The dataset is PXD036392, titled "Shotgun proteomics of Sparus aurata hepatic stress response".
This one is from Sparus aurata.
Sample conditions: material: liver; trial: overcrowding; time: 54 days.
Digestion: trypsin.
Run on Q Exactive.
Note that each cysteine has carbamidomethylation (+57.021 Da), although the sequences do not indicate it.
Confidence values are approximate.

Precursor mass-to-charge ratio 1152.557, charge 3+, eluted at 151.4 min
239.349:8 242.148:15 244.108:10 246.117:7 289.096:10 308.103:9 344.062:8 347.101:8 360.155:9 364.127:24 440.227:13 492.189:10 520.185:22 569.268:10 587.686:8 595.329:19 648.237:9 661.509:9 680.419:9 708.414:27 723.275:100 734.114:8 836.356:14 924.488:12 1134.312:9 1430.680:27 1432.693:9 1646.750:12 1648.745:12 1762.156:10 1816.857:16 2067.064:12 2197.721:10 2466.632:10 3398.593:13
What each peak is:
y3 +CQG: 364.13
y6 +PDF: 723.28
y7 +L: 836.36
y12: 1430.68
y14 +TD: 1646.75
y16 +GI: 1816.86
b2 +QL: 242.15
y3-NH3: 347.10
b5-NH3: 569.27
int GW: 244.11
int CQ: 289.10
int FC: 308.10
int PDF: 360.16
int PDFC: 520.19
int PNRLN: 595.33
int PNRLNL: 708.41
What it could be:
- QLGWTMTSFFNNVIGITDPNRLNLPDFCQG (0.60)
Neutral mass: 3454.649 Da